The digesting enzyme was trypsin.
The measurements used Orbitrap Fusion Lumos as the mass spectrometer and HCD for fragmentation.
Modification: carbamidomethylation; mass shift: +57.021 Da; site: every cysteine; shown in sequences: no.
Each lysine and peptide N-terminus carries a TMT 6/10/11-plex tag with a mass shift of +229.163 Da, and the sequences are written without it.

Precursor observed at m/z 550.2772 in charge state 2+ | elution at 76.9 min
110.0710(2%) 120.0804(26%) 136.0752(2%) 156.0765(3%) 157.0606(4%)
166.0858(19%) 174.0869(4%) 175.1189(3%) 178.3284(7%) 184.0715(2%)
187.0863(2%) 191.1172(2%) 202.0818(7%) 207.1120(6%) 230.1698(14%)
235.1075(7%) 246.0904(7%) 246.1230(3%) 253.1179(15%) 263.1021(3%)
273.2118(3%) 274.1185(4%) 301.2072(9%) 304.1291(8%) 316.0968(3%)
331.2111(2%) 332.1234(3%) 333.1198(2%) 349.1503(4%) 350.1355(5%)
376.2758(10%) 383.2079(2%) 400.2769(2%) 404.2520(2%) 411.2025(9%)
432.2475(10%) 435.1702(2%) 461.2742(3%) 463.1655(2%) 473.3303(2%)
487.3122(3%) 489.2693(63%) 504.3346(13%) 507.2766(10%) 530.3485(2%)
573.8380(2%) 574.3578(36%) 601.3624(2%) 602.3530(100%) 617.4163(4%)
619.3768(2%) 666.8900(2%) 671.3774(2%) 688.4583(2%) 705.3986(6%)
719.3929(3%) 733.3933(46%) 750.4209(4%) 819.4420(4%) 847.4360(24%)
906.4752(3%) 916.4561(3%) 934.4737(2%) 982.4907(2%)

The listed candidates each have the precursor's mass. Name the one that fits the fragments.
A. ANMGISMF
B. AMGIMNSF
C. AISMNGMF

B, which is AMGIMNSF. Matching b and y ions: 3 for A, 9 for B and 3 for C.

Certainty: 99%
Ion assignments: F immonium (120.08), y1 (166.09), int NS-CO (174.09), int NS-H2O (184.07), int NS (202.08), intact tag (230.17), y2-H2O (235.11), int MN (246.09), y2 (253.12), a1 (273.21), b1 (301.21), int MNS (333.12), y3-H2O (349.15), y3-NH3 (350.14), a2 (404.25), b2 (432.25), a3 (461.27), b3 (489.27), a4 (574.36), b4 (602.35), a5 (705.40), b5 (733.39), a6 (819.44), b6 (847.44), a7 (906.48), b7-H2O (916.46), b7 (934.47)